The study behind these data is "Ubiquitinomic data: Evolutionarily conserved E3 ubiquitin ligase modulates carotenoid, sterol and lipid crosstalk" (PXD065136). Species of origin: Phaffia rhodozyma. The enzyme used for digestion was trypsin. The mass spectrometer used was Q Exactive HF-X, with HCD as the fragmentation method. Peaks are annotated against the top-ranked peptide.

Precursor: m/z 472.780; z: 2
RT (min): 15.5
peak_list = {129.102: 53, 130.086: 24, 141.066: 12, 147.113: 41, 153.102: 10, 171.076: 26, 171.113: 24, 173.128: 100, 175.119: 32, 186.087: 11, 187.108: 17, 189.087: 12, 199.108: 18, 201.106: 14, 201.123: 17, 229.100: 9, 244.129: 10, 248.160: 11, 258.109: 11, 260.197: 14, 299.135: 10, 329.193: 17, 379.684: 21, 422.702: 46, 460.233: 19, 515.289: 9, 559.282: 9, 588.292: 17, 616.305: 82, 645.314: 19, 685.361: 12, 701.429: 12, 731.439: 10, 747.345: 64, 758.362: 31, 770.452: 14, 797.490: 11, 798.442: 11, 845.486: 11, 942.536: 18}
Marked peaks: 129.102 (y_1-H2O+) | 130.086 (y_1-NH3+) | 147.113 (y_1+) | 244.129 (b_3+) | 260.197 (y_2+) | 685.361 (b_7+) | 701.429 (y_6+) | 770.452 (a_8+) | 798.442 (b_8+)
Best hit: SGVSRPTIK
Confidence: fairly high
Not ruled out: none in contention
Modified residues: none | Monoisotopic mass: 943.5451 Da | Species: Phaffia rhodozyma | Measured neutral mass: 943.545 Da